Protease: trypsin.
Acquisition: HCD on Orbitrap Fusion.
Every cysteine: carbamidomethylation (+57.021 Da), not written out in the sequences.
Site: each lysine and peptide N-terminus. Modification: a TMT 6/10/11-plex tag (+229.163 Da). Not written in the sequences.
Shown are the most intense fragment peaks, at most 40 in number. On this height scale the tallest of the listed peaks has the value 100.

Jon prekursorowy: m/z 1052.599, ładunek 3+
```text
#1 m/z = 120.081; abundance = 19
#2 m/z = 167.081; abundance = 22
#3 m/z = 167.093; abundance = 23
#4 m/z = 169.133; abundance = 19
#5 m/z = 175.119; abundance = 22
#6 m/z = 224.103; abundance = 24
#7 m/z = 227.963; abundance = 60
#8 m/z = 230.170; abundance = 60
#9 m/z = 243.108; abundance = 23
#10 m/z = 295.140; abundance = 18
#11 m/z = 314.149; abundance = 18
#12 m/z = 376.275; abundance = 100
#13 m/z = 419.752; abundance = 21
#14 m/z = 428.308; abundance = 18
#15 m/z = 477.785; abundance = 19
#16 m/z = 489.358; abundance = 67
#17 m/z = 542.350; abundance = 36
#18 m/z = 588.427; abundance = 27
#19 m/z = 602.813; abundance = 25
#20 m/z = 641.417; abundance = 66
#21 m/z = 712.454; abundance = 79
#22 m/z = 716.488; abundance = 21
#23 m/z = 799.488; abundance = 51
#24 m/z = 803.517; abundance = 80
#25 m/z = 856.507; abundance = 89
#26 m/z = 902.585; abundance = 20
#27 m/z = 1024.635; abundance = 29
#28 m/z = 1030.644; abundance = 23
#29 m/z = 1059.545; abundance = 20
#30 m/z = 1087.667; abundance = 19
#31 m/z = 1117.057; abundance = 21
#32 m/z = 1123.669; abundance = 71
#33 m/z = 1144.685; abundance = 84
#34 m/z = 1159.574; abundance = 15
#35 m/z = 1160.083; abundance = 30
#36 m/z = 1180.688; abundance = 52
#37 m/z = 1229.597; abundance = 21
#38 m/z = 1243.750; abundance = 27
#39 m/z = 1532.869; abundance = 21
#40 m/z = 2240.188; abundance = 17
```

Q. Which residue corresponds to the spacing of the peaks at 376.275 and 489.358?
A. gap=113.083; residue=leucine or isoleucine (L/I); residue mass=113.084

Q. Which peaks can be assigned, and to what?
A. y1 +K = 376.275, y2 +I = 489.358, y3 +V = 588.427, y4 +Q = 716.488, y5 +S = 803.517, y6 +V = 902.585, y8 +GA = 1030.644, y9 +G = 1087.667, y10 +G = 1144.685, y11 +V = 1243.750, b2 +VV = 428.308, b3 +N = 542.350, b4 +V = 641.417, b5 +A = 712.454, b6 +S = 799.488, b7 +G = 856.507, b10 +PVA = 1123.669, b11 +G = 1180.688, int(GGGA) = 243.108, F immonium = 120.081, whole tag = 230.170

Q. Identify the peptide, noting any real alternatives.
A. VVNVASGPVAGPSFIGGSSVGGGAVSQVIK
Match confidence: firm, 99%

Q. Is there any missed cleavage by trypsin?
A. None present.

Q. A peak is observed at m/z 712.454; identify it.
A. That's b5 at m/z 712.454, in other words the first 5 residues (VVNVA), charge 1+.

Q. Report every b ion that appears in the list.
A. b2, b3, b4, b5, b6, b7, b10 and b11.

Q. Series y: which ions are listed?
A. y1, y2, y3, y4, y5, y6, y8, y9, y10 and y11.